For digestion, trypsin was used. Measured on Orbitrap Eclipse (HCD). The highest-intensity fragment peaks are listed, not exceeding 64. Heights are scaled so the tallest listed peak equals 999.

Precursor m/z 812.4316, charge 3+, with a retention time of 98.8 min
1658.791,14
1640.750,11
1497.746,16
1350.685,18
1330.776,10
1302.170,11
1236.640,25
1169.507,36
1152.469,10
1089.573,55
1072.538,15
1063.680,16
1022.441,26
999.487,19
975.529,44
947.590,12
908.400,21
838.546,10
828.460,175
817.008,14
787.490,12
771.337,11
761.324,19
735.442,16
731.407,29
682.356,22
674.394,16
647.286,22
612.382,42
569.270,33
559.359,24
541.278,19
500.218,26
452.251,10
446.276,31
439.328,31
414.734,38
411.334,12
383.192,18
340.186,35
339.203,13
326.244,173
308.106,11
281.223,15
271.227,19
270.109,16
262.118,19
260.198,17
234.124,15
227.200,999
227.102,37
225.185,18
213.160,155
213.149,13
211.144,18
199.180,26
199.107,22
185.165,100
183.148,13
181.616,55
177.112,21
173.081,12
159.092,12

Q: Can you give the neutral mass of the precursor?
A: 2434.273 Da, which is the difference m/z − 1.00728 multiplied by 3.

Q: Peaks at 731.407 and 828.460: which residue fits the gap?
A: Peak-to-peak difference 97.053; matches proline (P), residue mass 97.053.

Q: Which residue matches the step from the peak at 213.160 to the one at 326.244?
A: Measured gap 113.084 versus residue mass 113.084: a match to leucine or isoleucine (L/I).

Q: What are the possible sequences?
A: VILIPELC(+57.02)FNFNFPGDLWLK - 99%

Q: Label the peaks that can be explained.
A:
y2 260.198
y3 446.276
y4 559.359
y6 731.407
y7 828.460
y7²⁺ 414.734
y8 975.529
y9 1089.573
y10 1236.640
y11 1350.685
y12 1497.746
b2 213.160
b3 326.244
b4 439.328
y9-NH3 1072.538
y13-NH3 1640.750
a2 185.165
a4 411.334
PGD internal 270.109
IPE internal 340.186
PGDL internal 383.192
PELC(+57.02) internal 500.218
PGDLW internal 569.270
PELC(+57.02)F internal 647.286
PGDLWL internal 682.356
PELC(+57.02)FN internal 761.324
Imm-W 159.092
Likely interfering peptide: DSLQM(+15.99)SLSLLPTNALVGLITFGK (3+, m/z 812.11): y4 452.251, y7 735.442, y9 947.590, y13 1330.776